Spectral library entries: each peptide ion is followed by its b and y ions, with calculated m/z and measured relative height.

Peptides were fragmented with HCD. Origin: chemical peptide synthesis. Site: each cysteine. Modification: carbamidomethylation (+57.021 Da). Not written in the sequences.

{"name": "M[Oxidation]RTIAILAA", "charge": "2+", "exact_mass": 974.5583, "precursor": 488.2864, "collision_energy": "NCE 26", "mz_array": [161.092, 274.176, 295.160, 304.144, 351.702, 387.260, 405.191, 408.244, 443.763, 518.276, 589.313, 702.397, 815.481, 886.518], "intensity_array": [3091, 546, 299, 17, 1378, 27, 29, 2015, 287, 166, 2413, 10000, 5552, 222], "ann": ["y2+", "y3+", "b5++", "b2+", "b6++", "y4+", "b3+", "b7++", "b8++", "b4+", "b5+", "b6+", "b7+", "b8+"]}

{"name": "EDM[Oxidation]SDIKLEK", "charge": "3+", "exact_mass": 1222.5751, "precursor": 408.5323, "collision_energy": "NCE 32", "mz_array": [147.113, 245.077, 259.171, 276.155, 315.713, 373.226, 389.239, 416.742, 490.260, 517.334, 547.774, 630.419, 745.445, 832.477], "intensity_array": [10000, 521, 1215, 3772, 9624, 1963, 8657, 2791, 607, 7402, 221, 1650, 981, 1241], "ann": ["y1+", "b2+", "y4++", "y2+", "y5++", "y6++", "y3+", "y7++", "y8++", "y4+", "y9++", "y5+", "y6+", "y7+"]}

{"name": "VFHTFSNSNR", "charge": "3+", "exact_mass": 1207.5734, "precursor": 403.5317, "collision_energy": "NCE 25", "mz_array": [175.119, 188.601, 243.129, 245.622, 247.144, 289.162, 376.194, 384.203, 481.726, 485.251, 490.237, 555.260, 577.269, 632.319, 719.351, 724.337, 825.385, 833.394], "intensity_array": [1465, 776, 196, 196, 234, 2964, 10000, 2311, 1995, 1641, 6909, 4089, 5117, 965, 864, 2021, 3745, 261], "ann": ["y1+", "y3++", "b4++", "y4++", "b2+", "y2+", "y3+", "b3+", "y8++", "b4+", "y4+", "y9++", "y5+", "b5+", "b6+", "y6+", "y7+", "b7+"]}

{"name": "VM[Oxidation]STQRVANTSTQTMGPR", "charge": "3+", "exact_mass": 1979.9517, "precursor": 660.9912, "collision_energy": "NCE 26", "mz_array": [175.119, 247.111, 272.172, 329.193, 334.143, 345.174, 360.179, 409.713, 439.213, 445.232, 460.234, 489.737, 502.253, 546.759, 552.777, 561.281, 582.277, 596.293, 646.817, 689.340, 709.862, 710.846, 719.350, 761.370, 773.891, 790.388, 818.419, 824.415, 867.931, 877.420, 889.456, 941.449, 978.467, 1003.499, 1092.510, 1104.547, 1163.547, 1191.579], "intensity_array": [37, 1752, 91, 808, 270, 94, 287, 541, 68, 742, 763, 168, 746, 95, 825, 1274, 59, 297, 171, 1318, 340, 154, 154, 170, 582, 1968, 315, 1016, 10000, 1566, 458, 1409, 634, 342, 861, 183, 214, 195], "ann": ["y1+", "b2+", "y2+", "y3+", "b3+", "y6++", "b6++", "b7++", "y8++", "b8++", "y4+", "y9++", "b9++", "y10++", "b10++", "y5+", "y11++", "b11++", "b12++", "y6+", "y13++", "b13++", "b6+", "b14++", "y14++", "y7+", "b7+", "y15++", "y16++", "y8+", "b8+", "y17++", "y9+", "b9+", "y10+", "b10+", "y11+", "b11+"]}

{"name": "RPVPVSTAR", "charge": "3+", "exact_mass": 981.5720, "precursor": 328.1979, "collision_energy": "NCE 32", "mz_array": [175.119, 246.156, 254.161, 347.204, 353.230, 369.219, 434.236, 533.304, 549.351, 630.357], "intensity_array": [2856, 757, 1727, 917, 10000, 248, 4570, 973, 168, 182], "ann": ["y1+", "y2+", "b2+", "y3+", "b3+", "b7++", "y4+", "y5+", "b5+", "y6+"]}

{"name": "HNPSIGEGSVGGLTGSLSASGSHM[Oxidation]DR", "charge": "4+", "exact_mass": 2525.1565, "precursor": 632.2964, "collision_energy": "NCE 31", "mz_array": [175.119, 252.109, 290.146, 303.653, 368.175, 396.685, 403.167, 436.194, 437.181, 438.685, 440.201, 441.198, 482.201, 518.246, 538.743, 546.757, 549.278, 574.240, 603.299, 606.299, 610.770, 653.823, 661.294, 717.836, 718.294, 735.342, 746.346, 746.347, 774.857, 792.363, 805.326, 824.391, 825.908, 876.363, 879.396, 896.418, 963.395, 978.464, 1076.479, 1092.507, 1220.532, 1321.580], "intensity_array": [1447, 3044, 365, 566, 1306, 1337, 302, 1024, 571, 303, 1665, 384, 958, 753, 1968, 485, 2864, 633, 530, 2040, 4001, 440, 5474, 973, 1423, 1638, 2595, 2595, 10000, 2225, 2002, 1467, 315, 1792, 3843, 300, 2676, 474, 836, 879, 549, 363], "ann": ["y1+", "b2+", "y2+", "b6++", "b7++", "b8++", "y7++", "b4+", "y3+", "y8++", "b9++", "y13+++", "y9++", "b11++", "y10++", "b12++", "b5+", "y4+", "b13++", "b6+", "y12++", "b14++", "y13++", "y14++", "y6+", "b7+", "y15++", "b24+++", "y16++", "b8+", "y7+", "y17++", "b18++", "y8+", "b9+", "y19++", "y9+", "b10+", "y10+", "b12+", "y12+", "y13+"]}

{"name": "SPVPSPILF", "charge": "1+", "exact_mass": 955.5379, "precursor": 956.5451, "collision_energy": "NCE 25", "mz_array": [185.092, 279.170, 284.160, 381.213, 468.245, 489.307, 565.298, 576.339, 673.392, 678.382, 772.460, 791.466, 869.513], "intensity_array": [193, 224, 511, 337, 1000, 2479, 62, 219, 10000, 1316, 799, 2317, 112], "ann": ["b2+", "y2+", "b3+", "b4+", "b5+", "y4+", "b6+", "y5+", "y6+", "b7+", "y7+", "b8+", "y8+"]}

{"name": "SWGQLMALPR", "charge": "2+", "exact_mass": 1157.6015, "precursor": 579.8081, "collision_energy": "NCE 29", "mz_array": [175.119, 272.172, 274.119, 331.140, 385.256, 456.293, 459.199, 572.283, 587.333, 700.417, 703.323, 828.476, 885.497], "intensity_array": [375, 2137, 4082, 441, 814, 2179, 521, 436, 3923, 4150, 154, 1155, 10000], "ann": ["y1+", "y2+", "b2+", "b3+", "y3+", "y4+", "b4+", "b5+", "y5+", "y6+", "b6+", "y7+", "y8+"]}

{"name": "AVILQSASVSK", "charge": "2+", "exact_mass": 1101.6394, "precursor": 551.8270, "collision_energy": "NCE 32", "mz_array": [147.113, 171.113, 234.145, 284.197, 333.213, 353.690, 397.281, 410.232, 420.245, 466.774, 491.282, 516.308, 525.340, 578.314, 612.372, 683.409, 706.373, 819.457, 932.541, 1031.609], "intensity_array": [418, 7676, 1863, 6694, 751, 540, 734, 756, 1638, 481, 1433, 37, 124, 6440, 92, 35, 8726, 10000, 5635, 79], "ann": ["y1+", "b2+", "y2+", "b3+", "y3+", "y7++", "b4+", "y8++", "y4+", "y9++", "y5+", "y10++", "b5+", "y6+", "b6+", "b7+", "y7+", "y8+", "y9+", "y10+"]}

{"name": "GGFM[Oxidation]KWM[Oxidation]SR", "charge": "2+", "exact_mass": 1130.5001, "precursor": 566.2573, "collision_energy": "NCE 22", "mz_array": [175.119, 262.119, 262.151, 435.702, 509.236, 537.249, 595.266, 723.361, 870.364, 870.396], "intensity_array": [1283, 3296, 1316, 5806, 3694, 1447, 10000, 6055, 1783, 1783], "ann": ["y1+", "b3+", "y2+", "y6++", "y7++", "b5+", "y4+", "y5+", "b7+", "y6+"]}

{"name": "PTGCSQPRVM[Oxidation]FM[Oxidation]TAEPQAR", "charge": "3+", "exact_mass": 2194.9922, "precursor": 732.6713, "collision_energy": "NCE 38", "mz_array": [175.119, 199.108, 246.156, 256.129, 416.160, 471.267, 600.310, 671.347, 772.395, 783.382, 890.927], "intensity_array": [3298, 4216, 375, 632, 593, 10000, 1237, 3411, 2041, 1862, 544], "ann": ["y1+", "b2+", "y2+", "b3+", "b4+", "y4+", "y5+", "y6+", "y7+", "y13++", "y15++"]}

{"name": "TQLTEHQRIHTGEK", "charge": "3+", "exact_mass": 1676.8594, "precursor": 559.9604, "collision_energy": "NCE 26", "mz_array": [147.113, 230.114, 276.155, 333.177, 343.198, 420.738, 434.225, 444.245, 484.767, 553.297, 554.299, 571.283, 617.818, 668.342, 724.884, 766.384, 788.913], "intensity_array": [215, 2920, 43, 43, 359, 51, 149, 50, 153, 624, 1737, 70, 585, 2993, 10000, 603, 377], "ann": ["y1+", "b2+", "y2+", "y3+", "b3+", "y7++", "y4+", "b4+", "y8++", "y9++", "b9++", "y5+", "y10++", "y11++", "y12++", "b13++", "y13++"]}

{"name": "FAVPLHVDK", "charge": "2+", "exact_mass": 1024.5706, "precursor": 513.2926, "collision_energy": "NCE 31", "mz_array": [147.113, 219.113, 249.637, 262.140, 306.179, 318.181, 354.706, 361.208, 404.240, 415.234, 439.758, 498.267, 611.351, 665.377, 708.404, 764.445, 807.472, 878.509], "intensity_array": [224, 8291, 23, 305, 32, 576, 2206, 334, 840, 31, 40, 1469, 598, 38, 10000, 32, 1771, 774], "ann": ["y1+", "b2+", "y4++", "y2+", "y5++", "b3+", "y6++", "y3+", "y7++", "b4+", "y8++", "y4+", "y5+", "b6+", "y6+", "b7+", "y7+", "y8+"]}

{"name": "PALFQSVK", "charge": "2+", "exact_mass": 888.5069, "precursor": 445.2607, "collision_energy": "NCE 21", "mz_array": [147.113, 169.097, 246.181, 282.181, 333.213, 361.216, 396.734, 429.250, 461.272, 557.308, 608.340, 644.340, 721.424, 743.409, 792.461], "intensity_array": [1876, 8921, 387, 2654, 709, 189, 112, 464, 1129, 514, 4209, 433, 10000, 331, 5991], "ann": ["y1+", "b2+", "y2+", "b3+", "y3+", "y6++", "y7++", "b4+", "y4+", "b5+", "y5+", "b6+", "y6+", "b7+", "y7+"]}